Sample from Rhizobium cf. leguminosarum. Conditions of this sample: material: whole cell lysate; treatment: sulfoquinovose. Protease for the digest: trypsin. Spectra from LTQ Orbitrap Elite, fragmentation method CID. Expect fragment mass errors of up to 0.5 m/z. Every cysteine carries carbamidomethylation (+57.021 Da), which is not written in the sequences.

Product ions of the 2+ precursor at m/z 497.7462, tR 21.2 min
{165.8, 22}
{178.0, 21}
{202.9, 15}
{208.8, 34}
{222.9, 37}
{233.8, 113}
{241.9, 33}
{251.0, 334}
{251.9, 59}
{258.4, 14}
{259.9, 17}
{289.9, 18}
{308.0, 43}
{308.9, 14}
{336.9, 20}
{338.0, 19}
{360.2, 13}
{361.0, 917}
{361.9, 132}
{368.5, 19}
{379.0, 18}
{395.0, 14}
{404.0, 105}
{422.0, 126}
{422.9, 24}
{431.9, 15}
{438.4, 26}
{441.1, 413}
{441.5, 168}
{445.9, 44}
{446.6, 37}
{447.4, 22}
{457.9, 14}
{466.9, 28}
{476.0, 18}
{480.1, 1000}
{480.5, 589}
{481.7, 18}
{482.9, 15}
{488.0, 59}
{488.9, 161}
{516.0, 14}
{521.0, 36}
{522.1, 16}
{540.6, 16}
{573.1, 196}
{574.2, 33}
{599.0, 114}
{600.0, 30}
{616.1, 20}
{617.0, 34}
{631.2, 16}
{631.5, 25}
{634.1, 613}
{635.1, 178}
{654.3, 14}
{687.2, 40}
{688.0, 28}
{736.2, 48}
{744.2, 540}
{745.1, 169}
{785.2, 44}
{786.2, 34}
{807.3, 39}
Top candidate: LHGNPDWR - very high, 99%
Calculated monoisotopic mass: 993.4781 Da; Share of listed intensity explained: 57%; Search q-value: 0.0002; Observed mass: 993.478 Da; Order not shown by the fragments: P5-D6, W7-R8
Annotation: 251.0: b2+ | 308.0: b3+ | 361.0: y2+ | 361.9: y2+ M+1 | 404.0: b4-H2O+ | 422.0: b4+ | 422.9: b4+ M+1 | 441.1: y7++ | 488.9: prec-H2O++ | 573.1: y4+ | 574.2: y4+ M+1 | 617.0: b6-NH3+ | 634.1: b6+ | 635.1: b6+ M+1 | 687.2: y5+ | 744.2: y6+ | 745.1: y6+ M+1